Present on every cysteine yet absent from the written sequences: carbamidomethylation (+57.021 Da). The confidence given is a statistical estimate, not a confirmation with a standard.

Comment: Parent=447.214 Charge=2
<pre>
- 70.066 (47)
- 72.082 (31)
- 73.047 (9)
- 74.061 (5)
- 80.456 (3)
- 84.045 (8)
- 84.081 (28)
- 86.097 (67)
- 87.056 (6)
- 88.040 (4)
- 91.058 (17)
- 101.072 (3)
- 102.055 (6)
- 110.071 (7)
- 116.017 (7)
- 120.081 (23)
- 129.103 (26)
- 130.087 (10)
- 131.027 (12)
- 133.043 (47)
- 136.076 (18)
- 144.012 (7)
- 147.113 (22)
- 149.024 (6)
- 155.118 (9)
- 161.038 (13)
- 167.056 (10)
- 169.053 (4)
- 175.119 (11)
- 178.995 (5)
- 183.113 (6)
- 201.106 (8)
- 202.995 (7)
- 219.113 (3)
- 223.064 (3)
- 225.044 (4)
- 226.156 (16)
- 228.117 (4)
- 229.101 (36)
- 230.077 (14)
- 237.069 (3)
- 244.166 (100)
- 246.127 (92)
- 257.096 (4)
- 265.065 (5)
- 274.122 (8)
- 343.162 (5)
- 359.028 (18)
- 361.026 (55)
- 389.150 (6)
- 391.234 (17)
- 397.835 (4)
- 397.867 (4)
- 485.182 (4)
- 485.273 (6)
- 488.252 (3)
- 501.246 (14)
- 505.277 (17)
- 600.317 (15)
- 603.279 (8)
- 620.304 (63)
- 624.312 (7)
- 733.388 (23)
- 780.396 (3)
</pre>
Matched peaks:
147.113	y1 +K
244.166	y2 +P
391.234	y3 +F
505.277	y4 +N
620.304	y5 +D
733.388	y6 +L
274.122	b2 +CL
389.150	b3 +D
129.103	y1-H2O
130.087	y1-NH3
226.156	y2-H2O
488.252	y4-NH3
603.279	y5-NH3
485.182	b4-H2O
133.043	a1
246.127	a2
230.077	internal DN
343.162	internal LDN
70.066	immonium P
84.081	immonium K-NH3
86.097	immonium L/I
87.056	immonium N
88.040	immonium D
120.081	immonium F
Shortlist: {"CLDNFPK": "99%"}
Elemental formula: C39H60N10O12S; Theoretical neutral mass: 892.4113 Da; Matched intensity: 62%; Protein: Glutathione S-transferase class-mu 26 kDa isozyme (A0A5K4F8U1); Taxon: Schistosoma mansoni; Precursor neutral mass: 892.413 Da; Residues the ladder does not order: none

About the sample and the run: Sample: Schistosoma mansoni. The sample: material: esophageal fragment; time: adult, 45 days after mouse infection. Proteins were subjected to digestion with trypsin.